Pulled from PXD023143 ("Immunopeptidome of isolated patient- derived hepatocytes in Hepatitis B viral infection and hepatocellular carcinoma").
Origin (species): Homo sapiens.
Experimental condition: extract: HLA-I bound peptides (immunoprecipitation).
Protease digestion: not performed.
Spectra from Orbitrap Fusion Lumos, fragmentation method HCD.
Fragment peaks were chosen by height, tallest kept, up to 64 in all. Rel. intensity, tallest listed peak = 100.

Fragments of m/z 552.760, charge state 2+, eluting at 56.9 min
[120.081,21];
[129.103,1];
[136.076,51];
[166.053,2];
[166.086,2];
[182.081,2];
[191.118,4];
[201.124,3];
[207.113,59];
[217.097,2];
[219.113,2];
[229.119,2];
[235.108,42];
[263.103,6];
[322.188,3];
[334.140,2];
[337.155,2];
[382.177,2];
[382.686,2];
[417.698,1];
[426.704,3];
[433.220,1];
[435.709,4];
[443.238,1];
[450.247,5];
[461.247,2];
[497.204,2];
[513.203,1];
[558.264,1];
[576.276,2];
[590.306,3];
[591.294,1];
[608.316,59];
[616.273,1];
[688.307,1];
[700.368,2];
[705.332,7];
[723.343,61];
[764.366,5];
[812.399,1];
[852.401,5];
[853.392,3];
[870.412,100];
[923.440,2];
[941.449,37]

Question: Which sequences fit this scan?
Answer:
#1 YAQARFDAY (0.85)
#2 YAQARDFAY (0.10)
Two adjacent residues could be the other way round.

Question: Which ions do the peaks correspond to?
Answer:
imm F 120.081
imm Y 136.076
y_1 182.081
a_2 207.113
b_2-H2O 217.097
b_2 235.108
int(FD) 263.103
int(FDA) 334.140
b_7-H2O²⁺ 417.698
b_7²⁺ 426.704
y_7²⁺ 435.709
y_4-H2O 497.204
b_5 590.306
b_7 852.401
y_7-NH3 853.392
y_7 870.412
b_8 923.440
y_8 941.449

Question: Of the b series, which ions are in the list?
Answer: b2, b5, b7 and b8.

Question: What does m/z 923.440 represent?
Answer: You are looking at b_8 at m/z 923.440, which corresponds to the first 8 residues (YAQARFDA), charge 1+.